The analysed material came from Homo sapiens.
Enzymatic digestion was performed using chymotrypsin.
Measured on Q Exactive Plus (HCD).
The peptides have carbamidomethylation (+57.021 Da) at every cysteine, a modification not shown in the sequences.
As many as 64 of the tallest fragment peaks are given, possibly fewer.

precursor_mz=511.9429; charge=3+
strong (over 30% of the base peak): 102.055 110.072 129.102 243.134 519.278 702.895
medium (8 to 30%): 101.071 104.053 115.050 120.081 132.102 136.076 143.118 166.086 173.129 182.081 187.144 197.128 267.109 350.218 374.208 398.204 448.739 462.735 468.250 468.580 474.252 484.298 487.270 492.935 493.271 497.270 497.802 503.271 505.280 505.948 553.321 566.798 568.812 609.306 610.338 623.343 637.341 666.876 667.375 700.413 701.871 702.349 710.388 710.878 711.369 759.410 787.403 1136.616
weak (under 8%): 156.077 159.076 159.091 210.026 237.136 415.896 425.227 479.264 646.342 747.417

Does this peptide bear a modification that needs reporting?
No, there is none to report.

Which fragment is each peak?
132.102: y1, 398.204: y3, 497.270: y4, 747.417: y6, 374.208: y6²⁺, 666.876: y12²⁺, 710.388: y13²⁺, 492.935: y14³⁺, 115.050: b2, 787.403: b9, 462.735: b10²⁺, 519.278: b11²⁺, 1136.616: b12, 568.812: b12²⁺, 637.341: b13²⁺, 701.871: b14²⁺, 243.134: y2-H2O, 479.264: y4-H2O, 759.410: a9, 350.218: internal HLV, 102.055: immonium E, 110.072: immonium H, 493.271: y14³⁺ 13C

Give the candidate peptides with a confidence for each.
GGSGSRITAHLVHEL, 0.99